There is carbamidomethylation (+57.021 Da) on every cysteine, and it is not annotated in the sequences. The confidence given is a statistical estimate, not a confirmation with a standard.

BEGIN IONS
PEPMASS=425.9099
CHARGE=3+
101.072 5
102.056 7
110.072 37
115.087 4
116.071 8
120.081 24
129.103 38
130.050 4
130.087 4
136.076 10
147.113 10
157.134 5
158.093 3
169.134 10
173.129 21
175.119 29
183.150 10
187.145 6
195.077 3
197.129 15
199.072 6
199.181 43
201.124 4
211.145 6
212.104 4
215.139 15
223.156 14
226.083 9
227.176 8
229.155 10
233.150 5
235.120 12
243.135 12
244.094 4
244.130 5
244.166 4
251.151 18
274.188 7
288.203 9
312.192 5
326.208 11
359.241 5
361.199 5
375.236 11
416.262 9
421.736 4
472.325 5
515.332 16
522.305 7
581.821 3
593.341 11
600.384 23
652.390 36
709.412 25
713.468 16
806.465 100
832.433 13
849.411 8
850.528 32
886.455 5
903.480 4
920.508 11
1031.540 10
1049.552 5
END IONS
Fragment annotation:
175.12	y1 +R
288.20	y2 +L
416.26	y3 +Q
515.33	y4 +V
652.39	y5 +H
709.41	y6 +G
806.47	y7 +P
920.51	y8 +N
1049.55	y9 +E
581.82	y10^2+ +L
227.18	b2 +IL
158.09	y1-NH3
903.48	y8-NH3
1031.54	y9-H2O
199.18	a2
212.10	internal-NP
215.14	internal-LE-CO
226.08	internal-EN-H2O
243.14	internal-LE
244.09	internal-EN
101.07	imm Q
102.06	imm E
110.07	imm H
Call: ILENPGHVQLR, 99%
Modifications: none | Formula: C56H94N18O16 | Theoretical neutral mass: 1274.7095 Da | Matched intensity: 49% | Taxon: Mus musculus | Order taken from the database: none

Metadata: The sample was prepared from Mus musculus. Proteins were subjected to digestion with trypsin. For these measurements the instrument was Q Exactive HF. Fragment m/z values are singly charged equivalents where a charge could be assigned, and as recorded otherwise.